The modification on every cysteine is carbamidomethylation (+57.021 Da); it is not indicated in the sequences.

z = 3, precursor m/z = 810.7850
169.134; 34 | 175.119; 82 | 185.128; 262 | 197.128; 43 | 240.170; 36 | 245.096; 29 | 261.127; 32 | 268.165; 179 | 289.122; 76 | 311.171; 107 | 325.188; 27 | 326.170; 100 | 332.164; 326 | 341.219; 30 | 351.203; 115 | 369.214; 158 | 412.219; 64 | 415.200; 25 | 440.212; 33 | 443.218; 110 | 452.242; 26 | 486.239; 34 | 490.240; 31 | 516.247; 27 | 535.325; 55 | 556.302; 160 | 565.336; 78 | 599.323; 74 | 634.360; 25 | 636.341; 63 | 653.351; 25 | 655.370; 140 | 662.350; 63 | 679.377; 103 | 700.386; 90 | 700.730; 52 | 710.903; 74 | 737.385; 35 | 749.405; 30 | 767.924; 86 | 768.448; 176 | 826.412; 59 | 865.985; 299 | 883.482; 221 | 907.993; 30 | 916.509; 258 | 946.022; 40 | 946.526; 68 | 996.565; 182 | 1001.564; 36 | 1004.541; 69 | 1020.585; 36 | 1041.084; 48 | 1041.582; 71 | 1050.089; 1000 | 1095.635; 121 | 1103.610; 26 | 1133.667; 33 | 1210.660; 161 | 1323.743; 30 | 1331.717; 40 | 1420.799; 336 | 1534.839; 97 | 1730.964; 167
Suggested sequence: ALM(ox)PGITPVNPLDVLDIVLMHR
Probability: 99%
Mods: oxidation on M3
Calculated monoisotopic mass: 2429.3175 Da
Intensity explained: 83%
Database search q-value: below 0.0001
Precursor neutral mass: 2429.333 Da
Residues the ladder does not order: A1-L2, P8-V9, M20-H21
Matched peaks: 175.119: y1 | 443.218: y3 | 556.302: y4 | 655.370: y5 | 768.448: y6 | 883.482: y7 | 996.565: y8 | 1095.635: y9 | 1210.660: y10 | 1323.743: y11 | 1420.799: y12 | 710.903: y12²⁺ | 1534.839: y13 | 767.924: y13²⁺ | 1730.964: y15 | 865.985: y15²⁺ | 916.509: y16²⁺ | 1001.564: y18²⁺ | 1050.089: y19²⁺ | 749.405: y20³⁺ | 185.128: b2 | 332.164: b3 | 486.239: b5 | 599.323: b6 | 907.993: y16-NH3²⁺ | 1041.084: y19-H2O²⁺ | 1041.582: y19-NH3²⁺ | 268.165: b3-CH4SO | 535.325: b6-CH4SO | 169.134: PV-CO internal | 197.128: PV internal | 245.096: M(ox)P internal | 261.127: LM(ox) internal | 311.171: PVN internal | 325.188: NPL internal | 326.170: PLD internal | 369.214: PGIT internal | 412.219: TPVN internal | 415.200: LM(ox)PG internal | 440.212: NPLD internal | 565.336: PGITPV internal | 653.351: PLDVLD internal

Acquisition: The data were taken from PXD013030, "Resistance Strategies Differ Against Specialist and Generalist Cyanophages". Sample conditions: organism: Synechococcus; treatment: cyanophage infection. The proteins had been digested by trypsin. Measured on Q Exactive (HCD).